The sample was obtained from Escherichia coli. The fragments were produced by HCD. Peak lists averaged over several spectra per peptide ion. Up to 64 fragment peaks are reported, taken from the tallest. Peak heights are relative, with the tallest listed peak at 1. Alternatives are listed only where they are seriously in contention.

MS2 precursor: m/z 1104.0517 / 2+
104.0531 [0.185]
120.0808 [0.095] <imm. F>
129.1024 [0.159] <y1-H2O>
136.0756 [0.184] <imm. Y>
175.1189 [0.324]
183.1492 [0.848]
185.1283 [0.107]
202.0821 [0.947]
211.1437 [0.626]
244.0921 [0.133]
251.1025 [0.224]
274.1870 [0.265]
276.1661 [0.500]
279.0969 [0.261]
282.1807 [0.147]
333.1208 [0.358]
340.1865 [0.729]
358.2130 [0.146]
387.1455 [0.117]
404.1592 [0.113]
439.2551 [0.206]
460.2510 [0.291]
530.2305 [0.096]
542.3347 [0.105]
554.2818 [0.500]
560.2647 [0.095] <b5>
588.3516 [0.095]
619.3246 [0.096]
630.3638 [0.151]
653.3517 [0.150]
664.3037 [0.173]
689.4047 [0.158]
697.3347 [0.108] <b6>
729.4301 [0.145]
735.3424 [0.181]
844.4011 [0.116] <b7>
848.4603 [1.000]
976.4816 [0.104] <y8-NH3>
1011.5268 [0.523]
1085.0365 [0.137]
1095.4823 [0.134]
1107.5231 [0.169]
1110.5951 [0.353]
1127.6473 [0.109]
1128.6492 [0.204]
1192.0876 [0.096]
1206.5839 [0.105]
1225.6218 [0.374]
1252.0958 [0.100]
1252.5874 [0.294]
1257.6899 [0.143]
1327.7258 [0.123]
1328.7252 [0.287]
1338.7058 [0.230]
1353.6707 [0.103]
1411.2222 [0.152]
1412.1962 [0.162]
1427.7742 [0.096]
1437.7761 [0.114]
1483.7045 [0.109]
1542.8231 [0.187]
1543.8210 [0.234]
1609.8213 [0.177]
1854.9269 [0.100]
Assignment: PGYLEHFWALVN(deam)WEFVAK
Estimated probability: 60%